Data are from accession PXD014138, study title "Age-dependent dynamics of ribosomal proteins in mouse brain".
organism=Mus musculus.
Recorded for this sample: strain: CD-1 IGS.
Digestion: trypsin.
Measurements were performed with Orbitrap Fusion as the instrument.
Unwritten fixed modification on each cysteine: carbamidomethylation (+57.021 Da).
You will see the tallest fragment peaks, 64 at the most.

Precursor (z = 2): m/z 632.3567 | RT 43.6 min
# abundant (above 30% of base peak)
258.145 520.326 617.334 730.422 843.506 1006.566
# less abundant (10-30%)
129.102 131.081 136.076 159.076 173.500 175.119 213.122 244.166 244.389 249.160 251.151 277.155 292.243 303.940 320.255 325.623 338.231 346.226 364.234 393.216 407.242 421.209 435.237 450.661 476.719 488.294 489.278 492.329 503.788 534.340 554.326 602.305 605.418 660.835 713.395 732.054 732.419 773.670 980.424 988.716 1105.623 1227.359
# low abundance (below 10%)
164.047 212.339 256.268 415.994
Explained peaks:
ion	m/z
y1 +R	175.119
y4 +NAK	488.294
y5 +E	617.334
y6 +I	730.422
y7 +I	843.506
y8 +Y	1006.566
y8^2	503.788
y9 +V	1105.623
b2 +SA	159.076
b3 +V	258.145
b4 +Y	421.209
y6-17	713.395
a2	131.081
a4	393.216
int. YI-28	249.160
int. YI	277.155
imm Y	136.076
Call: SAVYIIENAKR
Confidence: 99%
PTMs: none
Chemical formula: C56H94N16O17
Precursor error: +0.4 ppm
Intensity explained: 54%
Bonds covered: 7 of 10
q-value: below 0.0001
From protein: Phospholipid-transporting ATPase 11C (Atp11c, Q9QZW0)
Organism: Mus musculus
Neutral mass: 1262.699 Da
Residues whose order the peaks leave open: S1-A2, N8-K10